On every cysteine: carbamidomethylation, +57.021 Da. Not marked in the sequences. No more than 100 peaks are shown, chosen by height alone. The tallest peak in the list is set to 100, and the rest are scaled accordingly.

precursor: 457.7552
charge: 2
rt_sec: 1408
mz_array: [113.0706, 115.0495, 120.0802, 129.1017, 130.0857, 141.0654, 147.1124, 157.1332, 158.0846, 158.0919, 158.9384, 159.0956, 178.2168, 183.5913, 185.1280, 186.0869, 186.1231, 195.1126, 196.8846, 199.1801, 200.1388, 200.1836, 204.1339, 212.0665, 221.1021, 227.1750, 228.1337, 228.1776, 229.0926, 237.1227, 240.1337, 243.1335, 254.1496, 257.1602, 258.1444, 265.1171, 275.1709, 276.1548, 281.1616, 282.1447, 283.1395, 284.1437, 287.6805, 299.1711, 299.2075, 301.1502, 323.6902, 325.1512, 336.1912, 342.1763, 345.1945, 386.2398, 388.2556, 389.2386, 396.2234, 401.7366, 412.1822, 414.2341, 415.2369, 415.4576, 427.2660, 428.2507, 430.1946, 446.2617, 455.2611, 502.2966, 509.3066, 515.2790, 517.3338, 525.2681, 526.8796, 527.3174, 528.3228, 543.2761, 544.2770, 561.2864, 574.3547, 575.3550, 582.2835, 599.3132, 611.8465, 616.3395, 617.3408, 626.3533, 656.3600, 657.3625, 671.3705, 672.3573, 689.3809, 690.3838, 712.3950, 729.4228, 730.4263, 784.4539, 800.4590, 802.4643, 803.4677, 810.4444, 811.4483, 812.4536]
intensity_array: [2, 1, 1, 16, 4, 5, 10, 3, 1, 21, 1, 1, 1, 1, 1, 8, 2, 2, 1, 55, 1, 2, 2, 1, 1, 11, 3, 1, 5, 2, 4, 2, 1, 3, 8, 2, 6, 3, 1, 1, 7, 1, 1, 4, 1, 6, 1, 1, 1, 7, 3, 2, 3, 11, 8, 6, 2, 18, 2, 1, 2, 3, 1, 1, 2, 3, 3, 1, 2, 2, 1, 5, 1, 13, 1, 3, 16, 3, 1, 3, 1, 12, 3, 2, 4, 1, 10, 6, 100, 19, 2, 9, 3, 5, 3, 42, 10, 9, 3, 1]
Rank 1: NALNNIQK, 99%
PTMs: none | Calculated monoisotopic mass: 913.4981 Da | Explained intensity: 21% | Source protein: BatB-like protein (Fjoh_0720, A5FM12) | Stretches of unproven order: none
Peak annotations: 129.1017 = y1-H2O, 130.0857 = y1-NH3, 147.1124 = y1, 158.0919 = a2, 159.0956 = a2 iso1, 186.0869 = b2, 257.1602 = y2-H2O, 258.1444 = y2-NH3, 275.1709 = y2, 281.1616 = b3-H2O, 282.1447 = b3-NH3, 299.1711 = b3, 388.2556 = y3, 502.2966 = y4, 599.3132 = y5-NH3, 616.3395 = y5, 617.3408 = y5 iso1, 712.3950 = y6-NH3, 729.4228 = y6, 730.4263 = y6 iso1, 800.4590 = y7

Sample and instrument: Sample origin: Flavobacterium johnsoniae UW101. Recorded for this sample: strain: UW101; extract: SDS-PAGE gel bands, trypsin digest. For digestion, trypsin was used. Analysis was carried out on Orbitrap Fusion Lumos.